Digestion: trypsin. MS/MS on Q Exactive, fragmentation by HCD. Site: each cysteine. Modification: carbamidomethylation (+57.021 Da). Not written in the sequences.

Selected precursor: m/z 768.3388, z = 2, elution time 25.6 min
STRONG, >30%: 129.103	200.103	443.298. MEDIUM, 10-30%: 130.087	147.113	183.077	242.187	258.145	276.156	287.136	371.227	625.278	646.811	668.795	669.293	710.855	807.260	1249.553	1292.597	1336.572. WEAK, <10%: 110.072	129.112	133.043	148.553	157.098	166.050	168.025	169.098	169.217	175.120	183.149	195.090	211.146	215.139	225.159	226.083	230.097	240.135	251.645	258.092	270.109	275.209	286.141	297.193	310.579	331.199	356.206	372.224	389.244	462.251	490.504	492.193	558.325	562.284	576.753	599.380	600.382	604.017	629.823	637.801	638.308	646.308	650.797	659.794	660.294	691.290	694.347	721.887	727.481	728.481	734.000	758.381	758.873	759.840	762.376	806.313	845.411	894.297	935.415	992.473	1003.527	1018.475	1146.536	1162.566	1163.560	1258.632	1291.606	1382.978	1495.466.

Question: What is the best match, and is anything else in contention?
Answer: AQSPCFGDDDPAKK
Probability correct: 90%

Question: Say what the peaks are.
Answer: y1 +K = 147.113; y2 +K = 275.209; y4 +PA = 443.298; y5 +D = 558.325; y9 = 992.473; y10²⁺ +C = 576.753; y11 +P = 1249.553; y11²⁺ = 625.278; y12 +S = 1336.572; y12²⁺ = 668.795; b2 +AQ = 200.103; b3 +S = 287.136; b6 +PCF = 691.290; y1-H2O = 129.103; y1-NH3 = 130.087; y12-H2O²⁺ = 659.794; b2-NH3 = 183.077; b3-NH3 = 270.109; p-NH3²⁺ = 759.840; int(PAK) = 297.193; int(SPCF) = 492.193; imm. C(cam) = 133.043; y12-H2O²⁺ iso1 = 660.294; y12²⁺ iso1 = 669.293

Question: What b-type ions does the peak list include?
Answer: b2, b3 and b6.

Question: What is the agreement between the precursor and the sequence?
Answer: The computed m/z is 768.3434; the error is therefore -6.0 ppm.